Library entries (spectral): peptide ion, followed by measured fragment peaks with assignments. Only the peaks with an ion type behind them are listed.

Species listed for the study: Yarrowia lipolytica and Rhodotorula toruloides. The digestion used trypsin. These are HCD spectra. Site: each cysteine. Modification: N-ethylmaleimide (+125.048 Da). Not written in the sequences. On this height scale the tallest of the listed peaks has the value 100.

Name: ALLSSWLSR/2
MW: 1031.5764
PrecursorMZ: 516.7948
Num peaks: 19
157.132 56 a2
173.127 3 internal-LS-CO
175.118 4 y1
185.127 43 b2
201.122 7 internal-LS
262.150 7 y2
298.211 10 b3
315.671 3 y5-H2O^2+
375.234 7 y3
415.729 4 y7-H2O^2+
424.733 8 y7^2+
472.271 3 b5
507.787 4 precursor-H2O^2+
561.313 13 y4
648.345 34 y5
717.365 3 y6-H2O
735.377 100 y6
830.451 5 y7-H2O
848.461 96 y7
Probability correct: 99%